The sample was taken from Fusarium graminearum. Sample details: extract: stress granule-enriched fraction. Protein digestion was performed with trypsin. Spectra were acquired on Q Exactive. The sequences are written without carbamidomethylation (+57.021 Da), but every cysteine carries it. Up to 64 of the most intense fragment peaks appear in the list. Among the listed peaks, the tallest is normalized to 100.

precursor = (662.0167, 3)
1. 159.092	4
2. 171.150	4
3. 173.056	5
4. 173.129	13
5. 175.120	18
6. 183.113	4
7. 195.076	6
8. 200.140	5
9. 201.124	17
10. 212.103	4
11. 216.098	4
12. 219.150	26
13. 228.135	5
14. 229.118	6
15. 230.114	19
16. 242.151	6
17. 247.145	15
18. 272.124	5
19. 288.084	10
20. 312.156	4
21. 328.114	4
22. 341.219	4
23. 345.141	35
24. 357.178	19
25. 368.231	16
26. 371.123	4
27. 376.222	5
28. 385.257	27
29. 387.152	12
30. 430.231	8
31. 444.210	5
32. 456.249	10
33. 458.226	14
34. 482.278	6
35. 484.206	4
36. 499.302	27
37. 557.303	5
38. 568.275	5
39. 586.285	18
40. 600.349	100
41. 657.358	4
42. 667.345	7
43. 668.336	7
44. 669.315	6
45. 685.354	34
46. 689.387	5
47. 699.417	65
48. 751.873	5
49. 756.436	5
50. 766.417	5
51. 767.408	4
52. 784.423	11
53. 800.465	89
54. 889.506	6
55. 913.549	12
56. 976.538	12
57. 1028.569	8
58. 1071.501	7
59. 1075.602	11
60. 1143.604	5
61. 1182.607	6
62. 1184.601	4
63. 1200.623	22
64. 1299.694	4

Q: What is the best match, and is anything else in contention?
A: TQDIQVVGDDLTVTNPLR
Confidence: very high

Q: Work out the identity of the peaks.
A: 173.056 = internal GD, 173.129 = internal TV-CO, 175.120 = y1, 183.113 = internal TV-H2O, 200.140 = internal QV-CO, 201.124 = internal TV, 212.103 = b2-H2O, 216.098 = internal TN, 228.135 = internal QV, 229.118 = internal DI, 230.114 = b2, 242.151 = internal IQ, 272.124 = internal VGD, 288.084 = internal GDD, 328.114 = b3-NH3, 341.219 = internal IQV, 345.141 = b3, 357.178 = internal QDI, 368.231 = y3-NH3, 385.257 = y3, 387.152 = internal VGDD, 430.231 = a4, 456.249 = internal DIQV, 458.226 = b4, 482.278 = y4-NH3, 499.302 = y4, 568.275 = b5-H2O, 586.285 = b5, 600.349 = y5, 657.358 = a6, 667.345 = b6-H2O, 685.354 = b6, 699.417 = y6, 766.417 = b7-H2O, 784.423 = b7, 800.465 = y7, 913.549 = y8, 1028.569 = y9, 1071.501 = b10, 1143.604 = y10, 1182.607 = y11-H2O, 1200.623 = y11, 1299.694 = y12